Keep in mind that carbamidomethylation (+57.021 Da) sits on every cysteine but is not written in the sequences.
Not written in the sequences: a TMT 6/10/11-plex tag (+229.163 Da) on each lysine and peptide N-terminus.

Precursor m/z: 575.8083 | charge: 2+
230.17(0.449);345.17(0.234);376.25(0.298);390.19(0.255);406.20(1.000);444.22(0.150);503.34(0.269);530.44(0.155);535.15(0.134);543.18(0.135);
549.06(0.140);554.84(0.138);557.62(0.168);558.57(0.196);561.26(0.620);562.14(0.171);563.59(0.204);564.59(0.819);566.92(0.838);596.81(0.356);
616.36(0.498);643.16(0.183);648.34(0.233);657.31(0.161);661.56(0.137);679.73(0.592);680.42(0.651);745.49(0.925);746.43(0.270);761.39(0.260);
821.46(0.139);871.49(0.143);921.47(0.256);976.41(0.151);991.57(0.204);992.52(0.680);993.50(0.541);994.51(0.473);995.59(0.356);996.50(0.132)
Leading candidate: CLLEGSSR (99%)
Modifications: only the fixed ones | Formula: C44[13C]4H84N13[15N]O16S | Calculated monoisotopic mass: 1149.6015 Da | Precursor error: +0.5 ppm | Share of listed intensity explained: 36% | Cleavages seen: 5 of 7 | Protein match: Protein FAM171A1 (FAM171A1, Q5VUB5) | Residues: 815-822 | Taxon: Homo sapiens | Precursor neutral mass: 1149.602 Da | Residues the ladder does not order: G5-S7
Interpreted peaks: y4 at 406.20; y5 at 535.15; y6 at 648.34; y7 at 761.39; b1 at 390.19; b2 at 503.34; b3 at 616.36; b4 at 745.49; b7 at 976.41; b6-H2O at 871.49; prec-H2O++ at 566.92; b4 M+1 at 746.43

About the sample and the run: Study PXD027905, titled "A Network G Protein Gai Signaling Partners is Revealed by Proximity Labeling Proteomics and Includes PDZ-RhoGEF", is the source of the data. The material is from Homo sapiens. Digestion of the proteins employed trypsin. These are CID spectra acquired on Orbitrap Fusion. Fragment masses are of low resolution, good to about 0.5 m/z.